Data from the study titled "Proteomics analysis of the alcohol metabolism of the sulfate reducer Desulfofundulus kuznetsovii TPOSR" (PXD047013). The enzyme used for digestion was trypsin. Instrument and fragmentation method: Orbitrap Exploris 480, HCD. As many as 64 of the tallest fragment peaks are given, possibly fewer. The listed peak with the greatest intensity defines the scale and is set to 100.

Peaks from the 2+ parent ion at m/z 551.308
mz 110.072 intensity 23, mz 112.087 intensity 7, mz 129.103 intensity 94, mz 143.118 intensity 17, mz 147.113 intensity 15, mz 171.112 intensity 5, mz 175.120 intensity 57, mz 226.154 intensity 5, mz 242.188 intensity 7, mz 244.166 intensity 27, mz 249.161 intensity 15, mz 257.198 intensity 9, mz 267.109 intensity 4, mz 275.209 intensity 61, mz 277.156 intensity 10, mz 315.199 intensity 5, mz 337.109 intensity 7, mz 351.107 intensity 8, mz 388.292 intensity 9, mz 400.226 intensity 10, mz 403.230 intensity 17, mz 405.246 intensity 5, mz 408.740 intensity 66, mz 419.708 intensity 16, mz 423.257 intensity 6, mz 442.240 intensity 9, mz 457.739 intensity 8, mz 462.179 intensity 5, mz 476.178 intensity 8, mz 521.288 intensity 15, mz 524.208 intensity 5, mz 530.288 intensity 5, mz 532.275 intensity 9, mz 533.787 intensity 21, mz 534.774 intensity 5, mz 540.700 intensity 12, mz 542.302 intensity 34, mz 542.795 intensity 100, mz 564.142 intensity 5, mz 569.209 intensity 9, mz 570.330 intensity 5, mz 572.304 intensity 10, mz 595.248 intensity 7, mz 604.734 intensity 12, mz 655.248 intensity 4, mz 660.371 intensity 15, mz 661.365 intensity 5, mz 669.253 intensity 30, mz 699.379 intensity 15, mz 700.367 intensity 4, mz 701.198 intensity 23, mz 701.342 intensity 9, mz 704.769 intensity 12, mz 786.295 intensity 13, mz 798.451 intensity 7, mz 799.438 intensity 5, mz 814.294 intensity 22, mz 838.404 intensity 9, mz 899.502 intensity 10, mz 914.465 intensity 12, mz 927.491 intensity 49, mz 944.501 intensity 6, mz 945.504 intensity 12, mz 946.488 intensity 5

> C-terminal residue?
R (arginine).

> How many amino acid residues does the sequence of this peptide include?
9 residues in total.

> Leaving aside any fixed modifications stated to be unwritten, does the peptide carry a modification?
Nope.

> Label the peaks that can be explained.
y1 = 175.120 | y3 = 403.230 | y4 = 532.275 | y5 = 660.371 | y6(2+) = 408.740 | b2 = 171.112 | b4 = 442.240 | b5 = 570.330 | b6 = 699.379 | b7 = 798.451 | b8 = 927.491 | y6-17 = 799.438 | y6-17(2+) = 400.226 | y7-17 = 914.465 | y7-17(2+) = 457.739 | b5-17(2+) = 277.156 | a2 = 143.118 | a8 = 899.502 | precursor-18(2+) = 542.302 | precursor-17(2+) = 542.795 | immonium R-17 = 112.087

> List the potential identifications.
GIDRKEVER
Confidence: high

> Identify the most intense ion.
m/z 542.795 = precursor-17(2+); the whole peptide after loss of ammonia.

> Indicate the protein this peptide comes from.
Elongation factor Tu (tuf, A0A6N7ILQ5, Desulfofundulus thermobenzoicus), residues 287 to 295 (other genes whose proteins hold it: 1).

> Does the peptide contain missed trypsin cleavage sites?
Missed sites: 2, after R4 and K5.

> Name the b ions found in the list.
b2, b4, b5, b6, b7 and b8.